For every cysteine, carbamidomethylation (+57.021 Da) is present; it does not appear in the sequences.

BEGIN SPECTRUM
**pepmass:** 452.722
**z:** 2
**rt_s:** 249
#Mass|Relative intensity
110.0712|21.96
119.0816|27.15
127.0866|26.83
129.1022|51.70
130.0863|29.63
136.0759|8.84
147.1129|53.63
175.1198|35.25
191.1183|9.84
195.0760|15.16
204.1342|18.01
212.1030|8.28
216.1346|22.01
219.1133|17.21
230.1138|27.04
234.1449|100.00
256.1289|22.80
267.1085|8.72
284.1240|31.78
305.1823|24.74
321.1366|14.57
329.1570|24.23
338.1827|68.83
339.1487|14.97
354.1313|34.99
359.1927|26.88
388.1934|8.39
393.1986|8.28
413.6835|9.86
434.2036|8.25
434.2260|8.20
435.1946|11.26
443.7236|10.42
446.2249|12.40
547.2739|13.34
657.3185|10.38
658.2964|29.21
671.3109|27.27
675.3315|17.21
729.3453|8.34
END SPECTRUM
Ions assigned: y1 147.1129, y1-H2O 129.1022, y1-NH3 130.0863, b2 230.1138, y3 359.1927, y6 675.3315, y5 547.2739, y4 446.2249, y6-H2O 657.3185, b2-H2O 212.1030
Candidates, best first: {"TQQTSPDK": "99%"}
PTMs: none
Monoisotopic mass: 903.4298 Da
Backbone bonds with an ion: 5 of 7

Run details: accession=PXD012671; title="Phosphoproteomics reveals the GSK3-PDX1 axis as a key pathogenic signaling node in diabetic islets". Organisms in this study: Homo sapiens and Mus musculus. Conditions of this sample: material: pancreatic islets. The digesting enzyme was trypsin. How were the spectra acquired? On Q Exactive, using HCD.